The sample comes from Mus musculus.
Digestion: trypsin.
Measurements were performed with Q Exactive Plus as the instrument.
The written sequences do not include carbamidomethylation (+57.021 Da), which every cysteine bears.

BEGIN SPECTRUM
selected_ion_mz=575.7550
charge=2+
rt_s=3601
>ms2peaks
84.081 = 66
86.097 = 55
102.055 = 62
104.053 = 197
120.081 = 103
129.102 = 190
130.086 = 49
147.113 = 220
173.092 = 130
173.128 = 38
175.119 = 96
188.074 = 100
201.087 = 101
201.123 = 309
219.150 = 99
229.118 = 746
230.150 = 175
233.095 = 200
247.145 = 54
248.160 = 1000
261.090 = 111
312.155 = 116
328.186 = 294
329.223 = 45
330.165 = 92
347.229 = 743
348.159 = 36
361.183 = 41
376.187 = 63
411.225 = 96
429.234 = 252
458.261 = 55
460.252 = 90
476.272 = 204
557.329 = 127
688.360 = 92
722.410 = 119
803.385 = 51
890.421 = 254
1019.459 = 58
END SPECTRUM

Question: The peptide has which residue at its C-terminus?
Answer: Arginine, R.

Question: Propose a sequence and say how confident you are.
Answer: MESDLDVADR
P(correct): 0.99

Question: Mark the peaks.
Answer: {"y1": 175.119, "y3": 361.183, "y4": 460.252, "y6": 688.360, "y7": 803.385, "y8": 890.421, "y9": 1019.459, "b2": 261.090, "a2": 233.095, "imm L/I": 86.097, "imm E": 102.055, "imm M": 104.053}